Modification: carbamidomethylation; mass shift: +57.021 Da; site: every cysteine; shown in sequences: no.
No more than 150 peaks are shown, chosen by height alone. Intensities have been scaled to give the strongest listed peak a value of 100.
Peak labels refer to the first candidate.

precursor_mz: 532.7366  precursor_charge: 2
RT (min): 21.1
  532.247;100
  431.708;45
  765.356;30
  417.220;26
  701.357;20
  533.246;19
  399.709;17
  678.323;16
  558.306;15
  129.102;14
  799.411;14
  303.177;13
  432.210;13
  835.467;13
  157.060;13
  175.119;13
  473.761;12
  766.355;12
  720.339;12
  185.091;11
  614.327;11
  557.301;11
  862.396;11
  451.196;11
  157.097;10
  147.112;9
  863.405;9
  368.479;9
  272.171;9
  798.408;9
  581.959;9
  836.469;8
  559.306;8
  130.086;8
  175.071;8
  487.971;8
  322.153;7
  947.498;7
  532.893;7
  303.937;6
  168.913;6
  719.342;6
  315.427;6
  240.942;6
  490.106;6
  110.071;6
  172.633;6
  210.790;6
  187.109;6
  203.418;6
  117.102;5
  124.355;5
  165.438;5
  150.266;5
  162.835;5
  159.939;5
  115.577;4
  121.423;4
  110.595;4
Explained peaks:
mz,ion
175.119,y1
322.153,y2
451.196,y3
678.323,y5
765.356,y6
431.708,y7++
614.327,y5-CH4SO
701.357,y6-CH4SO
798.408,y7-CH4SO
399.709,y7-CH4SO++
175.071,a2
432.210,y7++ isotope
766.355,y6 isotope
Match: SDPSNIEM[Oxidation]R
Estimated probability: 0.99
Modified residues: oxidation on M8 | Bonds covered: 6 of 8 | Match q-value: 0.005 | Source protein: Uncharacterized protein (Fjoh_1080, A5FL04) | Location: 92-100 | Organism: Flavobacterium johnsoniae | Precursor neutral mass: 1063.459 Da

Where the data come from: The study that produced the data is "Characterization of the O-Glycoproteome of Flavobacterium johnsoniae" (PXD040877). Biological source: Flavobacterium johnsoniae UW101. Peptides were produced with trypsin as the protease. The experiment used Orbitrap Fusion Lumos as its mass spectrometer.